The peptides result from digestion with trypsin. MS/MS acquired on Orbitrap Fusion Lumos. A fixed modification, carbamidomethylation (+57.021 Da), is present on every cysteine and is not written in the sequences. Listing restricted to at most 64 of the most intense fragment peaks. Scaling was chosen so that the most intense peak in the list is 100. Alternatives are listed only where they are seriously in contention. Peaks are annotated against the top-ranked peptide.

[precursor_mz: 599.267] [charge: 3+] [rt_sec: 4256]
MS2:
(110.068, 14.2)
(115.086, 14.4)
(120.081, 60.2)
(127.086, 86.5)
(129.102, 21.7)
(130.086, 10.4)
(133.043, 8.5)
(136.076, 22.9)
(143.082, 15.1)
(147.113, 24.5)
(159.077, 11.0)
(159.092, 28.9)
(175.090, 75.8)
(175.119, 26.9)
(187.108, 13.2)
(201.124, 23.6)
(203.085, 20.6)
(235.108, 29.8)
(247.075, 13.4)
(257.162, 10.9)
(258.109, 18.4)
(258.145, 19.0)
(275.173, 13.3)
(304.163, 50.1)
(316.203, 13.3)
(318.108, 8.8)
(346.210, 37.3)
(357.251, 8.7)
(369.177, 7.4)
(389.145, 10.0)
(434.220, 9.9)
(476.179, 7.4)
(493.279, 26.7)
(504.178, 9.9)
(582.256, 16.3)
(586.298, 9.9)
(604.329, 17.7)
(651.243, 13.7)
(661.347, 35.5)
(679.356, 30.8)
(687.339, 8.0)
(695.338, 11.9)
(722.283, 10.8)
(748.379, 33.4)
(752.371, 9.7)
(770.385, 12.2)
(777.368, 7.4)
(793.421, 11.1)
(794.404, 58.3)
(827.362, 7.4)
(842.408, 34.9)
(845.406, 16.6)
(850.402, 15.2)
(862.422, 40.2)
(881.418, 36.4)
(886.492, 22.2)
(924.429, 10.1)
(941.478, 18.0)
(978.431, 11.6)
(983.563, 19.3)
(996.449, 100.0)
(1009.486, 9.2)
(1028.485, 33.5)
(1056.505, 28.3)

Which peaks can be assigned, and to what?
120.081 is imm F, 133.043 is imm C(cam), 136.076 is imm Y, 159.092 is imm W, 175.119 is y1, 201.124 is a2, 304.163 is y2, 389.145 is b3, 582.256 is y4, 695.338 is y5, 842.408 is y6, 1028.485 is y7

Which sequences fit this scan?
* VECQNHWFIYDER (prob. 0.99)
Apparently also in the isolation window: AMDSDWFAQK (2+, m/z 599.76): 147.113 is y1, 203.085 is b2, 275.173 is y2, 346.210 is y3, 493.279 is y4, 679.356 is y5, 881.418 is y7, 996.449 is y8